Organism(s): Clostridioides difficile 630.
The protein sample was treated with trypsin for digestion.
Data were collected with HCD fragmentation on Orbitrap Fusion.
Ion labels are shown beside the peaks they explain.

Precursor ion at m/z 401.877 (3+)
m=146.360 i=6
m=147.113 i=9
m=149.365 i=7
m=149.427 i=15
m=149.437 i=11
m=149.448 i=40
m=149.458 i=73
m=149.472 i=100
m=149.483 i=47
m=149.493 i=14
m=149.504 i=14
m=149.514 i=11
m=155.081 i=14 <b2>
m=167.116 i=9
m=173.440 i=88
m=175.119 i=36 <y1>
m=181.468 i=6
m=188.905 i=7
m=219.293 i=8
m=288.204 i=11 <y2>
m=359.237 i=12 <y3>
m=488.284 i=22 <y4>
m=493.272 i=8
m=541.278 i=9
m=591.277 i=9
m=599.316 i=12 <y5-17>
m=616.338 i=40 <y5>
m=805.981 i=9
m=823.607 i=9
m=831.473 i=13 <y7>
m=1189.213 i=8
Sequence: GPAM(+15.99)SKQEAIR, 99%
Explained intensity: 24%; Cleavages seen: 7 of 10; From protein: Nicotinate-nucleotide--dimethylbenzimidazole phosphoribosyltransferase (cobT, Q180T6); Protein positions: 140-150; Organism: Clostridioides difficile; Observed mass: 1202.609 Da; Residues the ladder does not order: G1-P2, A3-M4, S5-K6